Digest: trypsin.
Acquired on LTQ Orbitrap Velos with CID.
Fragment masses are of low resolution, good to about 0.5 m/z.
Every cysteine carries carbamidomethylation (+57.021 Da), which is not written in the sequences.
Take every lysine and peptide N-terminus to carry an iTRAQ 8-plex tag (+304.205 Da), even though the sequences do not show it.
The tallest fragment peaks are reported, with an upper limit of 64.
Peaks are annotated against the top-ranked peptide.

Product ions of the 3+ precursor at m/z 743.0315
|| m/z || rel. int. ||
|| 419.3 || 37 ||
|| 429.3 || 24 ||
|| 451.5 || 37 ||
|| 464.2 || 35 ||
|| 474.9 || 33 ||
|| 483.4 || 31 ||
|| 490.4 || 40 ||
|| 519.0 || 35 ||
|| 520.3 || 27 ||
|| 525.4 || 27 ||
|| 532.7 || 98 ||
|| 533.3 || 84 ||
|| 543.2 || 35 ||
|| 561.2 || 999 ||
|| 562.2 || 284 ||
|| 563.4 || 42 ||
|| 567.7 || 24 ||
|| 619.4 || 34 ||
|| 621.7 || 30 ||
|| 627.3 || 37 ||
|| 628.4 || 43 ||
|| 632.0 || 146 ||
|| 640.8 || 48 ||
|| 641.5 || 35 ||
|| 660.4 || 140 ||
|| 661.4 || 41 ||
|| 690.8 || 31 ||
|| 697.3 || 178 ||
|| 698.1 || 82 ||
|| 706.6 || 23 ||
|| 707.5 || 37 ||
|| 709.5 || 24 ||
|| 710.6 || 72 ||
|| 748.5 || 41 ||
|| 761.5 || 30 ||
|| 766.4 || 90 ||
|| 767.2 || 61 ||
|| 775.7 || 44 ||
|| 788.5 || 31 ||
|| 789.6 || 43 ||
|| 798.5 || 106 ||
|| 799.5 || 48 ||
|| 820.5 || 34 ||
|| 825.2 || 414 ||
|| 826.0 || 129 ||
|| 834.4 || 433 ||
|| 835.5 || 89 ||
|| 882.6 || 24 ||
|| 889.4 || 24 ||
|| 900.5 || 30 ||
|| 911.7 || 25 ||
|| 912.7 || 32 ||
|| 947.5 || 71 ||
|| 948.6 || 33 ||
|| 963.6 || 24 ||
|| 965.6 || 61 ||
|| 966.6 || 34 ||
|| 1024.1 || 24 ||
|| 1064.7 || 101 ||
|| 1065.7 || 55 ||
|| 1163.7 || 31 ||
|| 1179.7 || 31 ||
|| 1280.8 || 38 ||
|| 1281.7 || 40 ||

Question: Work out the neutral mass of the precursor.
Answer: With 1.00728 as the proton mass, (m/z − 1.00728) × 3 = 2226.073 Da.

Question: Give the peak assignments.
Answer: 419.3 (b_1), 464.2 (y_4), 490.4 (b_2), 532.7 (b_7++), 561.2 (y_5), 562.2 (y_5 M+1), 619.4 (b_3), 632.0 (y_12++ or b_9-H2O++), 660.4 (y_6), 661.4 (y_6 M+1), 697.3 (b_10++), 748.5 (b_4-H2O), 766.4 (b_4), 820.5 (b_5-NH3), 825.2 (b_13-H2O++), 834.4 (y_8), 835.5 (y_8 M+1), 965.6 (b_6), 966.6 (b_6 M+1), 1064.7 (b_7), 1065.7 (b_7 M+1), 1163.7 (y_11), 1280.8 (b_9)

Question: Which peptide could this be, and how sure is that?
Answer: NAEM(+15.99)AQVSEISSVPSSDR 99%

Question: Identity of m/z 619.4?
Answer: The ion b_3 gives the peak at m/z 619.4; it corresponds to the first 3 residues (NAE), charge 1+.